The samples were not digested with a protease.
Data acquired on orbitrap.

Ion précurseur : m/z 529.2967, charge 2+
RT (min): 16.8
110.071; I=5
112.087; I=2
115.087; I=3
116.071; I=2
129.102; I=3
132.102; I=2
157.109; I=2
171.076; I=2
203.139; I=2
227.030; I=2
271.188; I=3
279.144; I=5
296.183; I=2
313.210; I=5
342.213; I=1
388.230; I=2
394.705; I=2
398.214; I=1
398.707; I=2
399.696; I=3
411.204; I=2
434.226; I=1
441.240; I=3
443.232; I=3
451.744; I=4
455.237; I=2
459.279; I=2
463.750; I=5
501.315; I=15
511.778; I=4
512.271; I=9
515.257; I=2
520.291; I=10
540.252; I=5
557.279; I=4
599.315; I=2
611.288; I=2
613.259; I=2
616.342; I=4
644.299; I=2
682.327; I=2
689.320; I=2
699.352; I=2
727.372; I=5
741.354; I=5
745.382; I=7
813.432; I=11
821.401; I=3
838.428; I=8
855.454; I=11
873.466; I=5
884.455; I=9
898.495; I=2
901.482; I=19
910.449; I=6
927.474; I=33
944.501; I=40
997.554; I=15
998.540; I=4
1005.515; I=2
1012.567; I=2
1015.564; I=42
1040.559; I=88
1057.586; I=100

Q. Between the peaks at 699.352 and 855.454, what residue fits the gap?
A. Subtraction gives 156.102, which matches the residue mass of arginine (R) (156.101).

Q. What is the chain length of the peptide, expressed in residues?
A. Its length is 9 residues.

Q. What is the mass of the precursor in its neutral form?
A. 1056.579 Da, from (m/z − 1.00728) × 2.

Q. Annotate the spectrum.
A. immonium R-NH3 (112.087), y1 (132.102), y2 (203.139), b4++ (279.144), b2-NH3 (296.183), b2 (313.210), y3-NH3 (342.213), b8-NH3++ (455.237), b8++ (463.750), y5 (501.315), parent-H2O++ (520.291), b4-NH3 (540.252), b4 (557.279), y6-NH3 (599.315), b5-NH3 (611.288), y6 (616.342), b6-NH3 (682.327), b6 (699.352), y7-H2O (727.372), y7 (745.382), b7-NH3 (838.428), b7 (855.454), y8-NH3 (884.455), y8 (901.482), parent (1057.586)

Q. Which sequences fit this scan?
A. {"RREDAARAI": "very high, 99%"}

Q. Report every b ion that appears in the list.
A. b2, b4, b6, b7 and b8.